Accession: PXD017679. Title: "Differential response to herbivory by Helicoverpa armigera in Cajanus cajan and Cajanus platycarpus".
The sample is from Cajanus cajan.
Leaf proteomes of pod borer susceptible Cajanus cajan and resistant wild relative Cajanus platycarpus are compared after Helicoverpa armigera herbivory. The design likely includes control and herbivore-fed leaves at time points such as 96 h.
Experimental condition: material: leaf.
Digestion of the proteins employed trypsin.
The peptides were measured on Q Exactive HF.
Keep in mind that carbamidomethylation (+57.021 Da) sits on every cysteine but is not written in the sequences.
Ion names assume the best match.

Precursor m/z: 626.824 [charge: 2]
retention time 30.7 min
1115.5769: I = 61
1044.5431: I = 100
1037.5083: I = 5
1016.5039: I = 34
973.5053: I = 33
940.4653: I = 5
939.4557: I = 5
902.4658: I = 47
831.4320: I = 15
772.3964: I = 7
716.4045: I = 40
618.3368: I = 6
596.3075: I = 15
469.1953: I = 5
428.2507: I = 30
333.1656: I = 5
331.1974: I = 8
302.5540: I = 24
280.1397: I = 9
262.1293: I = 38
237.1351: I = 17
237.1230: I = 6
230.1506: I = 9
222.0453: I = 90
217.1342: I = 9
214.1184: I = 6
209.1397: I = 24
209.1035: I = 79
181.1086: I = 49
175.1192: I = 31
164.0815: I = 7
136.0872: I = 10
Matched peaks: 175.12 -> y1 | 181.11 -> a2 | 209.10 -> b2 | 214.12 -> VN internal | 262.13 -> b3-H2O | 280.14 -> b3 | 333.17 -> b4-H2O | 716.40 -> y6 | 831.43 -> y7 | 902.47 -> y8 | 973.51 -> y9 | 1044.54 -> y10 | 1115.58 -> y11
Best match: HAAAADTVNNLR, 99%
Elemental formula: C51H85N19O18; Calculated mass: 1251.6320 Da; Bond coverage: 7 of 11; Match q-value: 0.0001; Taxon: Cajanus cajan; Observed mass: 1251.633 Da